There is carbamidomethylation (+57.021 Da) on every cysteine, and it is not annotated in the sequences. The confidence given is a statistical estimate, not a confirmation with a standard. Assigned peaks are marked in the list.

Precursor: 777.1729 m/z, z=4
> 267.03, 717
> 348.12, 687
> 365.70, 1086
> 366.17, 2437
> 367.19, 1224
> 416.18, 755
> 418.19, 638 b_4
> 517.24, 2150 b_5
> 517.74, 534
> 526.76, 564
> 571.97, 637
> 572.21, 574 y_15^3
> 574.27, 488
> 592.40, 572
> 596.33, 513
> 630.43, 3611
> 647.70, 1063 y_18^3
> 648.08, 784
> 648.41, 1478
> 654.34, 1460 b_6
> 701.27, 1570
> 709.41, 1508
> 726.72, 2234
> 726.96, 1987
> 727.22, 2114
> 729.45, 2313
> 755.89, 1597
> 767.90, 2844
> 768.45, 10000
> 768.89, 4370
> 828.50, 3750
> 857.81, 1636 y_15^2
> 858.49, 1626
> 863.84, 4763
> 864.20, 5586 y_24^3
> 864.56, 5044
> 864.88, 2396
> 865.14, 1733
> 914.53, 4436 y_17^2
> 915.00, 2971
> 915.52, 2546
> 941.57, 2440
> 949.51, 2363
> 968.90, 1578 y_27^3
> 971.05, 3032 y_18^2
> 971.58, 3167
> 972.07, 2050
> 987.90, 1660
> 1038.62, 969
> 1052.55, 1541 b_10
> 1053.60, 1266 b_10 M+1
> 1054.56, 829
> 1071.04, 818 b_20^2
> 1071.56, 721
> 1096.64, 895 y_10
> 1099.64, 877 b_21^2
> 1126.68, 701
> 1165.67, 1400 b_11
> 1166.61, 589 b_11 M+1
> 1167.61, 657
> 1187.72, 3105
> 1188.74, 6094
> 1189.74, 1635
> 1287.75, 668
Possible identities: {"MASQVHGIDIILGGHTHEIMGPKPVLINK": "very likely, 90%"}
PTMs: none | Elemental formula: C138H229N39O38S2 | Monoisotopic mass: 3104.6627 Da | Cleavages seen: 11 of 28 | Measured neutral mass: 3104.662 Da | Residues whose order the peaks leave open: M1-A2, S3-Q4, G7-I10, H15-I19, P22-K29

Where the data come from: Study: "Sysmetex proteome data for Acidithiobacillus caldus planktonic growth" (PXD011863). The analysed material came from Acidithiobacillus caldus. Part of a biomining project studying planktonic and mineral-attached (biofilm) cells of acidophilic bacteria during chalcopyrite bioleaching, alone or in combinations and inoculation orders. This dataset holds proteomes of planktonic Acidithiobacillus caldus cells. Sample conditions: material: planktonic cells. Digest: trypsin. The experiment used LTQ Orbitrap Elite as its mass spectrometer. Expect fragment mass errors of up to 0.5 m/z.